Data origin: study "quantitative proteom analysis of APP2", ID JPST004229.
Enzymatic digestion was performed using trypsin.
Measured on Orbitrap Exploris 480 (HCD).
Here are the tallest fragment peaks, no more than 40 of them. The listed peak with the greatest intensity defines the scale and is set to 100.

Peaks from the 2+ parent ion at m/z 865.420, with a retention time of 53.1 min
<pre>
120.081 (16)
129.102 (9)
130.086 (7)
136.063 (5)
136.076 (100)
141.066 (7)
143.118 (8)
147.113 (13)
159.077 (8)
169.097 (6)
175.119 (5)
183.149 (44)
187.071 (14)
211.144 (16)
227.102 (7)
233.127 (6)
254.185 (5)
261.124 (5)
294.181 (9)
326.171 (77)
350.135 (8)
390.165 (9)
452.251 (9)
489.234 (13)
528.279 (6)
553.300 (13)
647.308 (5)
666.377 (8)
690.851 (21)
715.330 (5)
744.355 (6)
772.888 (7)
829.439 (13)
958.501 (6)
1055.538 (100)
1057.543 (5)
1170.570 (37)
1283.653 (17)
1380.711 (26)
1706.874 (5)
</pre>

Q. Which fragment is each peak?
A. 147.113: y1 +K, 294.181: y2 +F, 452.251: y4 +SA, 553.300: y5 +T, 666.377: y6 +L, 829.439: y7 +Y, 958.501: y8 +E, 1055.538: y9 +P, 528.279: y9++, 1170.570: y10 +D, 1283.653: y11 +L, 1380.711: y12 +P, 690.851: y12++, 187.071: b2 +GE, 350.135: b3 +Y, 129.102: y1-H2O, 130.086: y1-NH3, 159.077: a2, 183.149: internal PL-CO, 211.144: internal PL, 227.102: internal PE, 233.127: internal YP-CO, 261.124: internal YP, 326.171: internal PLD, 390.165: internal EYP, 489.234: internal YPLD, 715.330: internal PLDPEY, 120.081: imm. F, 136.076: imm. Y

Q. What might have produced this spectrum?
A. GEYPLDPEYLTSAFK
Confidence: almost certain

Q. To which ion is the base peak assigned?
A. The peak at m/z 136.076 belongs to imm. Y, i.e. the immonium ion of tyrosine.